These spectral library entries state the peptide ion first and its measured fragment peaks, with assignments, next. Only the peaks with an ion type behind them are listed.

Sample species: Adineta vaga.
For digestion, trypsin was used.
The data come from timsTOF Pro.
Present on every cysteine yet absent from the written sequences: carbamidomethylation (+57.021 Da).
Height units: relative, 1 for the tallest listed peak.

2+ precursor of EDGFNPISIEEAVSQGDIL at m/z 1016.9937
[258.144:0.059] <internal-AVS>
[273.123:0.084] <internal-SQG>
[301.114:0.095] <internal-QGD>
[325.186:0.063] <internal-NPI>
[388.149:0.482] <internal-SQGD>
[417.239:0.063] <y4+>
[449.168:0.091] <b4+>
[528.270:0.085] <y5-NH3+>
[545.204:0.066] <b5-H2O+>
[545.297:0.182] <y5+>
[563.212:0.327] <b5+>
[614.318:0.056] <y6-H2O+>
[615.310:0.145] <y6-NH3+>
[632.324:1.000] <y6+>
[660.272:0.110] <b6+>
[713.389:0.064] <y7-H2O+>
[731.394:0.234] <y7+>
[755.339:0.111] <b7-H2O+>
[756.313:0.067] <b7-NH3+>
[773.349:0.437] <b7+>
[802.432:0.196] <y8+>
[842.374:0.091] <b8-H2O+>
[843.357:0.081] <b8-NH3+>
[860.375:0.166] <b8+>
[931.477:0.066] <y9+>
[955.446:0.177] <b9-H2O+>
[973.466:0.238] <b9+>
[1008.479:0.054] <precursor-NH3++>
[1042.502:0.065] <y10-H2O+>
[1060.524:0.087] <y10+>
[1102.506:0.095] <b10+>
[1231.548:0.176] <b11+>
[1284.594:0.060] <b12-H2O+>
[1302.583:0.074] <b12+>
[1401.661:0.079] <b13+>
How sure: 99%

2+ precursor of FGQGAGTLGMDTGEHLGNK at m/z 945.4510
[314.145:0.063] <internal-GQGA>
[318.178:0.314] <y3+>
[333.157:0.467] <b3+>
[431.262:0.376] <y4+>
[433.218:0.155] <a5+>
[437.212:0.066] <internal-GEHL>
[444.191:0.198] <b5-NH3+>
[461.216:0.331] <b5+>
[490.244:0.103] <a6+>
[500.226:0.085] <b6-H2O+>
[501.206:0.156] <b6-NH3+>
[518.241:0.094] <b6+>
[551.293:0.086] <y5-NH3+>
[568.321:0.332] <y5+>
[591.290:0.067] <a7+>
[601.275:0.358] <b7-H2O+>
[602.254:0.106] <b7-NH3+>
[619.286:0.244] <b7+>
[697.366:0.133] <y6+>
[714.351:0.346] <b8-H2O+>
[715.351:0.370] <y14++>
[732.368:0.493] <b8+>
[742.344:0.065] <y15-NH3++>
[754.380:0.342] <y7+>
[771.378:0.103] <b9-H2O+>
[779.371:0.244] <y16++>
[779.874:0.283] <y16++ iso1>
[789.393:0.069] <b9+>
[834.889:0.204] <y17-NH3++>
[837.422:0.109] <y8-H2O+>
[843.401:0.194] <y17++>
[855.429:0.510] <y8+>
[871.913:0.130] <y18++>
[902.413:0.097] <b10-H2O+>
[936.439:0.679] <precursor-H2O++>
[970.458:0.505] <y9+>
[1035.448:0.081] <b11+>
[1101.500:0.189] <y10+>
[1140.517:0.065] <y11-H2O+>
[1158.521:1.000] <y11+>
[1254.590:0.090] <y12-NH3+>
[1271.610:0.396] <y12+>
[1372.661:0.090] <y13+>
[1429.675:0.148] <y14+>
[1459.630:0.080] <b15+>
How sure: 99%